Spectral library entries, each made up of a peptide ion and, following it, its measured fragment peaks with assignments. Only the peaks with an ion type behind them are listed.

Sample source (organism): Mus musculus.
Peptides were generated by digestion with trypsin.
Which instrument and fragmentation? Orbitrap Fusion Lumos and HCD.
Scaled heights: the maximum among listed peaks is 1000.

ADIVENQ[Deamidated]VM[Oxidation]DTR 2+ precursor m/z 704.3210
175.12 47 [y1]
185.16 115 [internal-IV-CO]
187.07 63 [b2]
201.12 122 [internal-DI-CO]
213.16 60 [internal-IV]
229.12 133 [internal-DI]
272.16 97 [a3]
276.17 462 [y2]
300.15 702 [b3]
328.18 44 [internal-DIV]
343.16 42 [internal-VEN]
371.23 80 [a4]
391.19 103 [y3]
399.22 127 [b4]
474.23 42 [y4-CH4SO]
538.23 207 [y4]
573.30 133 [y5-CH4SO]
637.29 271 [y5]
702.34 90 [y6-CH4SO]
766.34 199 [y6]
771.35 45 [b7]
816.38 362 [y7-CH4SO]
863.36 45 [y7-NH3]
880.38 570 [y7]
945.42 676 [y8-CH4SO]
991.41 108 [y8-H2O]
992.40 123 [y8-NH3]
1009.42 1000 [y8]
1044.49 306 [y9-CH4SO]
1091.47 41 [y9-NH3]
1108.49 393 [y9]
1221.57 39 [y10]
Reliability: confident, 99%

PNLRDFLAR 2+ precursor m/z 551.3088
120.08 198 [F immonium]
158.09 109 [y1-NH3]
175.12 597 [y1]
184.11 70 [a2]
212.10 295 [b2]
229.13 119 [y2-NH3]
246.15 71 [y2]
372.19 60 [b6^2]
445.76 142 [y7^2]
464.26 97 [b8^2]
481.28 101 [b4]
494.27 80 [y8-NH3^2]
502.78 74 [y8^2]
506.31 605 [y4]
542.30 232 [parent-H2O^2]
542.80 1000 [parent-NH3^2]
579.29 69 [b5-NH3]
596.31 533 [b5]
621.33 252 [y5]
743.38 138 [b6]
760.41 140 [y6-NH3]
828.47 115 [a7]
856.46 272 [b7]
873.49 298 [y7-NH3]
899.50 291 [a8]
927.50 564 [b8]
987.53 462 [y8-NH3]
Reliability: confident, 99%

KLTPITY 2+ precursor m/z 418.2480
136.07 550 [Y immonium]
182.08 1000 [y1]
183.15 240 [internal-PI-CO]
199.11 107 [internal-TP]
211.14 175 [internal-PI]
215.14 86 [internal-LT]
224.17 60 [b2-H2O]
242.19 165 [b2]
265.12 125 [y2-H2O]
283.13 552 [y2]
294.18 182 [internal-LTP-H2O]
312.19 379 [internal-LTP]
315.24 65 [a3]
325.22 103 [b3-H2O]
343.23 432 [b3]
413.24 79 [internal-TPIT]
422.27 83 [b4-H2O]
440.28 219 [b4]
475.25 164 [y4-H2O]
525.37 143 [a5]
535.36 182 [b5-H2O]
553.37 313 [b5]
636.40 92 [b6-H2O]
654.41 72 [b6]
Reliability: confident, 99%

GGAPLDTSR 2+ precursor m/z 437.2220
115.05 40 [b2]
129.07 41 [internal-GA]
158.09 33 [a3]
175.12 160 [y1]
183.15 399 [internal-PL-CO]
186.09 97 [b3]
211.14 109 [internal-PL]
245.12 50 [y2-NH3]
262.15 45 [y2]
283.14 43 [b4]
326.17 97 [internal-PLD]
344.68 707 [y6^2]
363.20 475 [y3]
460.21 33 [y4-H2O]
461.20 38 [y4-NH3]
478.22 991 [y4]
573.30 39 [y5-H2O]
591.31 1000 [y5]
670.35 45 [y6-H2O]
671.34 44 [y6-NH3]
688.36 819 [y6]
Reliability: confident, 99%